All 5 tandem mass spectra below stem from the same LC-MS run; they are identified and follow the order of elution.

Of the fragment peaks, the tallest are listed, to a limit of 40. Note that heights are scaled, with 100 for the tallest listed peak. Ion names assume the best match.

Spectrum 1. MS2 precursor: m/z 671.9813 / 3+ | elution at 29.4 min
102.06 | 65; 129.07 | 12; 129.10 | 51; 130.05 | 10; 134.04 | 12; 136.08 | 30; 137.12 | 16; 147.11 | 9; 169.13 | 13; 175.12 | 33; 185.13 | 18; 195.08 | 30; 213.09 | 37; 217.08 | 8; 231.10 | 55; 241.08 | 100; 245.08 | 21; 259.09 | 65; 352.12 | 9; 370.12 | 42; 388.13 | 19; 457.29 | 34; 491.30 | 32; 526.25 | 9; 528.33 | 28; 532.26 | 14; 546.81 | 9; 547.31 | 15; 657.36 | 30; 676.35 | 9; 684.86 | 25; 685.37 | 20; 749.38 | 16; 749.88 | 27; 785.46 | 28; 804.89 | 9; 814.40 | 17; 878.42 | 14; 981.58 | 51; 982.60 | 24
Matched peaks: y1 +R (175.12), y4 +PGK (457.29), y5 +A (528.33), y6 +E (657.36), y7 +K (785.46), y9 +PV (981.58), y9 2+ (491.30), y12 2+ +EEE (684.86), y13 2+ +E (749.38), y15 2+ +EE (878.42), b2 +EE (259.09), b3 +E (388.13), y10-H2O 2+ (546.81), y10-NH3 2+ (547.31), y12-NH3 2+ (676.35), y14-H2O 2+ (804.89), b2-H2O (241.08), b3-H2O (370.12), a1 (102.06), a2 (231.10), y13 2+ isotope (749.88)
Rank 1: EEEEEEEEPVKEAPGKR
Estimated confidence: 0.99
Monoisotopic mass: 2012.9175 Da; Precursor error: +2.3 ppm; Bond coverage: 10 of 16; Protein: Nucleolin (NCL, P19338); Precursor neutral mass: 2012.922 Da; Order not fixed by the main ion series: P9-V10, P14-K16

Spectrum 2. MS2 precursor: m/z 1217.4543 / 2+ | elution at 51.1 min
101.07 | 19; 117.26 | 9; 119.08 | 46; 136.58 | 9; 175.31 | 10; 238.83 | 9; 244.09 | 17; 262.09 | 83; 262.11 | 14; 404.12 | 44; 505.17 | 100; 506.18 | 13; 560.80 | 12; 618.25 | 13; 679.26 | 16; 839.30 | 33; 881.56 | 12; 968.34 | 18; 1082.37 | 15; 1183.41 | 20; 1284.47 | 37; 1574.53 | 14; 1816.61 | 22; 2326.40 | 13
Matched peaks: y5 (679.26), y6 +C(+57.02) (839.30), y7 +E (968.34), y8 +N (1082.37), y9 +T (1183.41), y10 +T (1284.47), y14 (1816.61), b2 +TC(+57.02) (262.09), b4 +QD (505.17), b5 +I (618.25), QD internal (244.09), C(+57.02)QD internal (404.12), imm(Q) (101.07)
Rank 1: TC(+57.02)QDINEC(+57.02)ETTNEC(+57.02)REDEM
Estimated confidence: 0.99
Monoisotopic mass: 2432.8825 Da; Precursor error: +4.7 ppm; Bond coverage: 9 of 18; Protein: EGF-containing fibulin-like extracellular matrix protein 1 (EFEMP1, Q12805); Precursor neutral mass: 2432.894 Da; Order not fixed by the main ion series: T1-C2, Q3-D4, N6-E9, R15-M19

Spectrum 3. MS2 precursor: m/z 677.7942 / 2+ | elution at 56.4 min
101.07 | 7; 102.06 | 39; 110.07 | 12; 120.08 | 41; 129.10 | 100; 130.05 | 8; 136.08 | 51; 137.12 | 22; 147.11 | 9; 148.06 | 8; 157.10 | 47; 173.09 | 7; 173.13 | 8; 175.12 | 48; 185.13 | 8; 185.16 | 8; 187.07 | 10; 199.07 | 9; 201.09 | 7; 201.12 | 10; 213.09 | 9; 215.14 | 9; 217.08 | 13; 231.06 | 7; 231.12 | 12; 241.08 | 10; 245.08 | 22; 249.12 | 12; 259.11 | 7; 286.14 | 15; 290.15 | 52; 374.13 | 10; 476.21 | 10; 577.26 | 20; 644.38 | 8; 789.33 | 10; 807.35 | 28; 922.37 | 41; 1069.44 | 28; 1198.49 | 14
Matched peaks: y1 +R (175.12), y2 +D (290.15), y4 +AD (476.21), y5 +T (577.26), y7 +ET (807.35), y8 +D (922.37), y9 +F (1069.44), y10 +E (1198.49), b2 +GV (157.10), b3 +E (286.14), y7-H2O (789.33), a2 (129.10), TA internal (173.09), AD internal (187.07), DE-CO internal (217.08), DD internal (231.06), DE internal (245.08), imm(E) (102.06), imm(F) (120.08)
Rank 1: GVEFDETTADDR
Estimated confidence: 0.99
Monoisotopic mass: 1353.5685 Da; Precursor error: +4.0 ppm; Bond coverage: 8 of 11; Protein: Fatty acid-binding protein, heart (FABP3, P05413); Precursor neutral mass: 1353.574 Da; Order not fixed by the main ion series: G1-V2, E6-T7, A9-D10

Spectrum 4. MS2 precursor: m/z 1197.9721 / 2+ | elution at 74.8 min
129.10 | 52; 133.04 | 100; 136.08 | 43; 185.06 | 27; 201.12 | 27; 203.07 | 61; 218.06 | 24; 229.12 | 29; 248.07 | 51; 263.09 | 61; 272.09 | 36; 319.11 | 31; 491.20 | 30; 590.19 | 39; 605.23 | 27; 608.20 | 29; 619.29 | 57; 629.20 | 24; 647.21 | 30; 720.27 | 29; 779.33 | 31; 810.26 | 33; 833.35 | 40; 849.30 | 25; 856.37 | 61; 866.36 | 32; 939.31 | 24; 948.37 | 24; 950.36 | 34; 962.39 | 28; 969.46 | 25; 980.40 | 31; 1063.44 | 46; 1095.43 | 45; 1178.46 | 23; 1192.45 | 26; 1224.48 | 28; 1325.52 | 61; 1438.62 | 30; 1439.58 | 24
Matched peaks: y2 +DE (263.09), y4 +DI (491.20), y5 +K (619.29), y6 +C(+57.02) (779.33), y7 +S (866.36), y8 +N (980.40), y9 +D (1095.43), y10 +E (1224.48), y11 +T (1325.52), b2 +DS (203.07), b6 (608.20), y8-H2O (962.39), b2-H2O (185.06), b3-H2O (272.09), b6-H2O (590.19), b7-H2O (647.21), b8-H2O (810.26), b9-H2O (939.31), DI-CO internal (201.12), C(+57.02)G internal (218.06), DI internal (229.12), SC(+57.02) internal (248.07), C(+57.02)GT internal (319.11), imm(C(cam)) (133.04), imm(Y) (136.08)
Rank 1: DSSC(+57.02)GTGYELTEDNSC(+57.02)KDIDE
Estimated confidence: 0.99
Monoisotopic mass: 2393.9111 Da; Precursor error: +7.7 ppm; Bond coverage: 11 of 20; Protein: Fibulin-1 (FBLN1, P23142); Precursor neutral mass: 2393.930 Da; Order not fixed by the main ion series: D1-S2, S3-T6, G7-L10, D18-I19, D20-E21

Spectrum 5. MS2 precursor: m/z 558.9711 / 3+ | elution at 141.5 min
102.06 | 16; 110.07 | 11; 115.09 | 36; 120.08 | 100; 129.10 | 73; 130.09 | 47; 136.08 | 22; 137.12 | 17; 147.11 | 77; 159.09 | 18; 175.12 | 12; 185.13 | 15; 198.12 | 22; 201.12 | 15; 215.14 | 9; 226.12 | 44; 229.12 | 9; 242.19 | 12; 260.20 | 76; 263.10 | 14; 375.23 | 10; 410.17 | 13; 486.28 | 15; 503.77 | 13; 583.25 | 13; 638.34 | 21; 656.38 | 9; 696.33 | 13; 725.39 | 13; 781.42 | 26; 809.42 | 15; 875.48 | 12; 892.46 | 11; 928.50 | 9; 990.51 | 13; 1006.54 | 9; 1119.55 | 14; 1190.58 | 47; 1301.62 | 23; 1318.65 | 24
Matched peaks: y1 +K (147.11), y2 +L (260.20), y3 +D (375.23), y12 2+ (725.39), b2 +PQ (226.12), b9 (1006.54), b9 2+ (503.77), y1-H2O (129.10), y1-NH3 (130.09), y2-H2O (242.19), a2 (198.12), DL-CO internal (201.12), DL internal (229.12), FD internal (263.10), FFD internal (410.17), imm(E) (102.06), imm(F) (120.08)
Rank 1: PQAEDRPLVFFDLK
Estimated confidence: 0.90
Monoisotopic mass: 1673.8777 Da; Precursor error: +8.2 ppm; Bond coverage: 5 of 13; Protein: Protein PML (PML, P29590); Precursor neutral mass: 1673.891 Da; Order not fixed by the main ion series: P1-Q2, A3-V9

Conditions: The sample is from Homo sapiens. The sample: material: breast tumour tissue (FFPE) spiked with super-SILAC mix. The data were collected using HCD fragmentation.